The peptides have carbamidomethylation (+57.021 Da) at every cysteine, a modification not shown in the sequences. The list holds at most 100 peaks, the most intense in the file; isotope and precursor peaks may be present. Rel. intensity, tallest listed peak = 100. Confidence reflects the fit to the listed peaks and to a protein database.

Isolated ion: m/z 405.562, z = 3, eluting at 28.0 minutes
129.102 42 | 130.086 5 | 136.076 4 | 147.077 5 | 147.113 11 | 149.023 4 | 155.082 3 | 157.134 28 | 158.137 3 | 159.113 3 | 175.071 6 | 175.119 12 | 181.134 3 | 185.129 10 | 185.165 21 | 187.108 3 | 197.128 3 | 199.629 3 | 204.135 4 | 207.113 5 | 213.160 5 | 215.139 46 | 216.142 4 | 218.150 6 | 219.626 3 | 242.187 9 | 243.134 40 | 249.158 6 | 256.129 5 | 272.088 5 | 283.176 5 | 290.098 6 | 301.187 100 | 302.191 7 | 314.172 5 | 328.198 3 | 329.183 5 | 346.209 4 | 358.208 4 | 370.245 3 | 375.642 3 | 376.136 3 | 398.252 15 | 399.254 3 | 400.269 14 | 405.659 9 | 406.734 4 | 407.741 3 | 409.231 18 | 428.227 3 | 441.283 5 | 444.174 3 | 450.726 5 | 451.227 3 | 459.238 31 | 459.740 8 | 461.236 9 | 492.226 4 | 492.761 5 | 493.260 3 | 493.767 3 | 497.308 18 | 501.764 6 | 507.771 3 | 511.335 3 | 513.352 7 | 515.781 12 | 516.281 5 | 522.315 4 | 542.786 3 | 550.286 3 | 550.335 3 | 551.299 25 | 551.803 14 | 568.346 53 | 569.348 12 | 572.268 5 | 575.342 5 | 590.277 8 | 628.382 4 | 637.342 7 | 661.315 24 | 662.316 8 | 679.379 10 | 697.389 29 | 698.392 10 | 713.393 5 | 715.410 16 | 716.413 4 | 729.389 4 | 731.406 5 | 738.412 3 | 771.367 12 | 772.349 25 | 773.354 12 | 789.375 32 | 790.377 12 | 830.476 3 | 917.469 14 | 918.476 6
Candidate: IALKQAEDQAK
Confidence: 99%
PTMs: none; Formula: C52H91N15O18; Matched intensity: 38%; Protein: Conserved domain protein (cbdbA1024, A0A916KMN4); Residues: 22-32; Organism: Dehalococcoides mccartyi; Precursor neutral mass: 1213.664 Da
Peak labels: 129.10 -> y1-18; 789.38 -> y7; 459.24 -> y8(2+); 157.13 -> a2; 551.30 -> y10(2+); 772.35 -> y7-17; 661.32 -> y6; 551.80 -> y10(2+) iso1; 917.47 -> y8; 773.35 -> y7-17 iso1; 515.78 -> y9(2+); 771.37 -> y7-18; 790.38 -> y7 iso1; 147.11 -> y1; 185.13 -> b2; 461.24 -> y4; 459.74 -> y8(2+) iso1; 590.28 -> y5; 662.32 -> y6 iso1; 918.48 -> y8 iso1; 218.15 -> y2; 130.09 -> y1-17; 441.28 -> ALKQ internal; 450.73 -> y8-17(2+); 572.27 -> y5-18; 516.28 -> y9(2+) iso1; 329.18 -> y3-17; 346.21 -> y3; 444.17 -> QAED internal; 451.23 -> y8-17(2+) iso1; 542.79 -> y10-17(2+); 158.14 -> a2 iso1; 370.25 -> LKQ internal; 328.20 -> y3-18

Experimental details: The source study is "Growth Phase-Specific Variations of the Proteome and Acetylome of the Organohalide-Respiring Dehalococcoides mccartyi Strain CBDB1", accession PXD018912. Species sampled: Dehalococcoides mccartyi CBDB1. Urea lysis with freeze/thaw and sonication, DTT/IAA, trypsin digestion, C18 desalting; acetyl-lysine peptides enriched with PTMScan antibody beads; nanoLC C18 100 min gradient, Orbitrap Fusion or Q Exactive HF, HCD data-dependent acquisition. Experimental condition: strain: CBDB1; material: cells; medium: carbonate-buffered synthetic medium with acetate, hydrogen and 1,2,3-trichlorobenzene. Protease used: trypsin.